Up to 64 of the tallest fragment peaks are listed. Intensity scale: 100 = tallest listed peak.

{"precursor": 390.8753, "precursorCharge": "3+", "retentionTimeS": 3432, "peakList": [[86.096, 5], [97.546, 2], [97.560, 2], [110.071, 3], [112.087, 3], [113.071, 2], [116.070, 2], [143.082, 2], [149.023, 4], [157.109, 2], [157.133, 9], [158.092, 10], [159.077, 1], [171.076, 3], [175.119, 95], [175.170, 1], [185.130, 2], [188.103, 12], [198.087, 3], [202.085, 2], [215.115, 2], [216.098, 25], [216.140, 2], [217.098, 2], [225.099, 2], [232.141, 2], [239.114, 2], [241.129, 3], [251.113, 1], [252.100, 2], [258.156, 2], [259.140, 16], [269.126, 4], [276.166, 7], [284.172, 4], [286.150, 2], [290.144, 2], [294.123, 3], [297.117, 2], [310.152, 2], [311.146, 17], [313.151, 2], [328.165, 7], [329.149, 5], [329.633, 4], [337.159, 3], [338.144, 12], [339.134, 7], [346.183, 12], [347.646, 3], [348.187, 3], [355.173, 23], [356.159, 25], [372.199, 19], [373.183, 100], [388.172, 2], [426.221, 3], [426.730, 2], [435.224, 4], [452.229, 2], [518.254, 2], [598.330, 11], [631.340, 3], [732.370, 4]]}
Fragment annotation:
* 86.096 = Imm-L/I
* 110.071 = Imm-H
* 112.087 = Imm-R-NH3
* 157.109 = y1-H2O
* 158.092 = y1-NH3
* 175.119 = y1
* 290.144 = y2
* 426.221 = y7-H2O^2+
* 435.224 = y7^2+
* 518.254 = y4
* 631.340 = y5
Matches: {"ISTHTLVEDR": "98%"}
Modified residues: none
Chemical formula: C49H83N15O18
Calculated monoisotopic mass: 1169.6041 Da
Precursor error: +0.0 ppm
Share of listed intensity explained: 25%
Backbone bonds with an ion: 5 of 9
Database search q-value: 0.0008
Observed mass: 1169.604 Da

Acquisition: Conditions of this sample: organism: Saccharomyces cerevisiae. Cleavage enzyme: trypsin. Fragmented by HCD.